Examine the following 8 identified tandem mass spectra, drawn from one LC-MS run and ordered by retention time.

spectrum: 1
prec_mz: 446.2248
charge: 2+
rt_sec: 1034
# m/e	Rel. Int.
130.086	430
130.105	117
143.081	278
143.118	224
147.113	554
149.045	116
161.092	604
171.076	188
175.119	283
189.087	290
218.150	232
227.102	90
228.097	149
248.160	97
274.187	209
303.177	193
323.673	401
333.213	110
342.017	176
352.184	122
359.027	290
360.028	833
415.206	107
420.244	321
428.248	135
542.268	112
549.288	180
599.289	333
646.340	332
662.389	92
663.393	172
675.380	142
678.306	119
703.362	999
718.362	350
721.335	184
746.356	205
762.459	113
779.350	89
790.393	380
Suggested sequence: TSGPESSVK [99%]
Formula: C36H62N10O16 | Intensity explained: 50% | Source protein: Pogo transposable element with ZNF domain (Pogz, Q8BZH4) | Protein positions: 348-356 | Residues whose order the peaks leave open: S7-V8
Ions assigned: 130.09 -> y1-NH3 | 147.11 -> y1 | 161.09 -> a2 | 171.08 -> b2-H2O | 189.09 -> b2 | 227.10 -> internal PE | 228.10 -> b3-H2O | 323.67 -> y6^2+ | 333.21 -> y3 | 352.18 -> y7^2+ | 420.24 -> y4 | 549.29 -> y5 | 646.34 -> y6 | 703.36 -> y7 | 790.39 -> y8

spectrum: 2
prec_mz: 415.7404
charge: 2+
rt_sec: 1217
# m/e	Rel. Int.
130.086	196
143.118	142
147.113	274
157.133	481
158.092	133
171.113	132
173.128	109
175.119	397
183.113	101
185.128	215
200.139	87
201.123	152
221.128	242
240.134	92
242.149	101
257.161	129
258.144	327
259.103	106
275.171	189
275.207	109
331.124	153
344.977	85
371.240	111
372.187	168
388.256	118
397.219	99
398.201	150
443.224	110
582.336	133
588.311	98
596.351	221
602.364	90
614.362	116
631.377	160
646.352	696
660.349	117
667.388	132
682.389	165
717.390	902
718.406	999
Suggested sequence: IAGSNLQK [99%]
Formula: C35H63N11O12 | Intensity explained: 47% | Source protein: Breast cancer type 1 susceptibility protein homolog (Brca1, P48754) | Protein positions: 551-558 | Residues whose order the peaks leave open: S4-N5
Ions assigned: 130.09 -> y1-NH3 | 147.11 -> y1 | 157.13 -> a2 | 185.13 -> b2 | 242.15 -> b3 | 257.16 -> y2-H2O | 258.14 -> y2-NH3 | 259.10 -> internal GSN | 275.17 -> y2 | 372.19 -> internal GSNL | 388.26 -> y3 | 443.22 -> b5 | 646.35 -> y6 | 717.39 -> y7

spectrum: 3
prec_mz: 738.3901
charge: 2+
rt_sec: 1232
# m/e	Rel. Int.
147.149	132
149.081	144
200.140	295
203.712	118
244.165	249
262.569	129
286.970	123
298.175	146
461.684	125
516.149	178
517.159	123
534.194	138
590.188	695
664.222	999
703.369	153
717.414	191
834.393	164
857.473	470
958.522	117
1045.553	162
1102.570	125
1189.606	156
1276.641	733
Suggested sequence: AKSSGSTPVTAASSPK [90%]
Formula: C61H106N18O24 | Intensity explained: 42% | Source protein: Proliferation marker protein Ki-67 (Mki67, E9PVX6) | Protein positions: 274-289 | Residues whose order the peaks leave open: A1-K2, P8-S14, P15-K16
Ions assigned: 200.14 -> b2 | 244.17 -> y2 | 298.18 -> internal TPV | 857.47 -> y9 | 958.52 -> y10 | 1045.55 -> y11 | 1102.57 -> y12 | 1189.61 -> y13 | 1276.64 -> y14

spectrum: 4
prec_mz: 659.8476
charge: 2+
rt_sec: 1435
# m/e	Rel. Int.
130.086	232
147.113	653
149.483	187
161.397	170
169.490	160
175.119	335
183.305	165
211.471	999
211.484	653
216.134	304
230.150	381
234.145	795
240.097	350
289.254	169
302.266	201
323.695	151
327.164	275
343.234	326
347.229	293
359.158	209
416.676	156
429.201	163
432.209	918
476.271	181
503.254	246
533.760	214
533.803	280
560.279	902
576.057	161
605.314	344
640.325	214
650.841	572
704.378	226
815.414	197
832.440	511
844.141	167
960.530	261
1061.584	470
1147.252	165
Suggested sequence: EQTKQVEELSK [99%]
Formula: C55H95N15O22 | Intensity explained: 45% | Source protein: Nuclear mitotic apparatus protein 1 (Numa1, F6ZQA3) | Protein positions: 175-185 | Residues whose order the peaks leave open: E1-Q2
Ions assigned: 130.09 -> y1-NH3 | 147.11 -> y1 | 216.13 -> y2-H2O | 230.15 -> internal TK | 234.15 -> y2 | 240.10 -> b2-H2O | 347.23 -> y3 | 359.16 -> b3 | 476.27 -> y4 | 605.31 -> y5 | 650.84 -> parent-H2O^2+ | 704.38 -> y6 | 815.41 -> y7-NH3 | 832.44 -> y7 | 960.53 -> y8 | 1061.58 -> y9

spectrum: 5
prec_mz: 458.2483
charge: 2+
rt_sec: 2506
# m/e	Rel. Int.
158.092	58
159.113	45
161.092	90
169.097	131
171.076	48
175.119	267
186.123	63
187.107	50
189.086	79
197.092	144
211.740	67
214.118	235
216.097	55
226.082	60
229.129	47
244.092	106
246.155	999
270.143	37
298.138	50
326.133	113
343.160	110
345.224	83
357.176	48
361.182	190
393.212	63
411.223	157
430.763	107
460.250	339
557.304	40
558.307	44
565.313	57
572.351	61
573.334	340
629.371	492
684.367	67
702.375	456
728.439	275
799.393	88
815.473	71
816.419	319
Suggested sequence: VNELVDAR [99%]
Formula: C38H66N12O14 | Intensity explained: 67% | Source protein: E3 ubiquitin-protein ligase UHRF2 (Uhrf2, Q7TMI3) | Protein positions: 130-137 | Residues whose order the peaks leave open: none
Ions assigned: 158.09 -> y1-NH3 | 175.12 -> y1 | 186.12 -> a2 | 197.09 -> b2-NH3 | 214.12 -> b2 | 216.10 -> internal NE-CO | 226.08 -> internal NE-H2O | 229.13 -> y2-NH3 | 244.09 -> internal NE | 246.16 -> y2 | 326.13 -> b3-NH3 | 343.16 -> b3 | 357.18 -> internal NEL | 361.18 -> y3 | 460.25 -> y4 | 573.33 -> y5 | 684.37 -> y6-H2O | 702.38 -> y6 | 799.39 -> y7-NH3 | 816.42 -> y7
Likely also present: TSVGNIAVR (2+, m/z 458.76): 189.09 -> b2 | 345.22 -> y3 | 572.35 -> y5 | 629.37 -> y6 | 728.44 -> y7 | 815.47 -> y8

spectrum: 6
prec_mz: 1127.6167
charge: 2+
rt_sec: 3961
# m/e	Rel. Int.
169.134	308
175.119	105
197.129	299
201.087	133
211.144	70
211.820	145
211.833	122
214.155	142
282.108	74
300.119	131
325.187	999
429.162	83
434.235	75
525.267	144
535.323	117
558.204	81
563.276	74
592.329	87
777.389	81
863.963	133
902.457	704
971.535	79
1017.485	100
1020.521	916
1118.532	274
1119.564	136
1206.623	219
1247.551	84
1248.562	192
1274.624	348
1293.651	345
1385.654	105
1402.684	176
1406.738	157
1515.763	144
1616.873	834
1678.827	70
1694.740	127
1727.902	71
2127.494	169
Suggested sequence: EAIPVQPILSSVPTTETSTGVK [90%]
Formula: C99H168N24O35 | Intensity explained: 46% | Source protein: Histone-lysine N-methyltransferase NSD3 (Nsd3, Q6P2L6) | Protein positions: 246-267 | Residues whose order the peaks leave open: E1-A2, I3-Q6, P7-I8, S11-V12, P13-E16, T17-K22
Ions assigned: 201.09 -> b2 | 325.19 -> internal PVQ | 535.32 -> internal PVQPI | 592.33 -> y6 | 863.96 -> y17-H2O^2+ | 1020.52 -> y10 | 1206.62 -> y12 | 1293.65 -> y13 | 1406.74 -> y14 | 1616.87 -> y16 | 1727.90 -> y17-NH3

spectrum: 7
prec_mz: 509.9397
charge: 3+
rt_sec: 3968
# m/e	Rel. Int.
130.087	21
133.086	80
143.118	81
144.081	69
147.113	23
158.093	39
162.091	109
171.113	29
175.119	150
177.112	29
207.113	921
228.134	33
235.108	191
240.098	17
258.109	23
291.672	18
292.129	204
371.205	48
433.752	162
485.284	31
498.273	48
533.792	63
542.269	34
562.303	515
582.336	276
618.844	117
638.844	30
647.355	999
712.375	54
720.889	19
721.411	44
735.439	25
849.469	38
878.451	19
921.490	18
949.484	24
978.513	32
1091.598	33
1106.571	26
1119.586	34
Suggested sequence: SFGLGAEQRPPAAAR [99%]
Formula: C66H106N22O20 | Intensity explained: 89% | Source protein: Activity-dependent neuroprotector homeobox protein (Adnp, Q9Z103) | Protein positions: 377-391 | Residues whose order the peaks leave open: Q8-R9, P11-A14
Ions assigned: 143.12 -> internal GL-CO | 158.09 -> y1-NH3 | 171.11 -> internal GL | 175.12 -> y1 | 207.11 -> a2 | 228.13 -> internal GLG | 235.11 -> b2 | 240.10 -> internal EQ-H2O | 258.11 -> internal EQ | 291.67 -> y6^2+ | 292.13 -> b3 | 371.21 -> y4-NH3 | 433.75 -> y8^2+ | 485.28 -> y5 | 498.27 -> y9^2+ | 533.79 -> y10^2+ | 562.30 -> y11^2+ | 582.34 -> y6 | 618.84 -> y12^2+ | 638.84 -> y13-NH3^2+ | 647.36 -> y13^2+ | 712.38 -> y14-NH3^2+ | 720.89 -> y14^2+ | 721.41 -> y7-NH3 | 849.47 -> y8-NH3 | 978.51 -> y9-NH3 | 1106.57 -> y11-NH3

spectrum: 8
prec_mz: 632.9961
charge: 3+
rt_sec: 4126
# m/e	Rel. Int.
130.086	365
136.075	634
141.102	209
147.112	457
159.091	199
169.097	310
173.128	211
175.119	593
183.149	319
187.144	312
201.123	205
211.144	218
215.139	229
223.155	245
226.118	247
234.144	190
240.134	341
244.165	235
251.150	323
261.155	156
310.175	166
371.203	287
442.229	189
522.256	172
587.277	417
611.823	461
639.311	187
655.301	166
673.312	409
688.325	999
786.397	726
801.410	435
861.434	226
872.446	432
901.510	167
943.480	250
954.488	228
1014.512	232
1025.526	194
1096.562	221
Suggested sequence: DSDNKLLPAAALTSEHSK [99%]
Formula: C80H133N23O30 | Intensity explained: 65% | Source protein: E3 ubiquitin-protein ligase RBBP6 (Rbbp6, P97868) | Protein positions: 432-449 | Residues whose order the peaks leave open: D1-L6, S14-E15
Ions assigned: 130.09 -> y1-NH3 | 141.10 -> internal PA-CO | 147.11 -> y1 | 169.10 -> internal PA | 183.15 -> internal LP-CO | 187.14 -> internal LT-CO | 211.14 -> internal LP | 215.14 -> internal LT | 234.14 -> y2 | 240.13 -> internal PAA | 371.20 -> y3 | 442.23 -> b8^2+ | 587.28 -> y5 | 655.30 -> b6-H2O | 673.31 -> b6 | 688.33 -> y6 | 786.40 -> b7 | 801.41 -> y7 | 872.45 -> y8 | 943.48 -> y9 | 954.49 -> b9 | 1014.51 -> y10 | 1025.53 -> b10 | 1096.56 -> b11

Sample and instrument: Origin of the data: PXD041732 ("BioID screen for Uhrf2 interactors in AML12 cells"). The sample was obtained from Mus musculus. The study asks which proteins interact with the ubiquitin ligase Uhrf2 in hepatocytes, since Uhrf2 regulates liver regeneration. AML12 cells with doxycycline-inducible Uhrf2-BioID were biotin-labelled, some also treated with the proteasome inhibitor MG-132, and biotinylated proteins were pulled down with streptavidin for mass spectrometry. Sample details: strain: AML12; material: hepatocyte cell line cells; genotype: doxycycline-inducible Uhrf2-BioID; treatment: doxycycline + MG-132; dose: doxycycline 10 ug/ml, MG-132 5 uM; medium: DMEM, 10% FBS, 1% penicillin/streptomycin, 50 uM biotin; extract: streptavidin pull-down of biotinylated proteins. Proteins were subjected to digestion with trypsin. Measured on Q Exactive HF.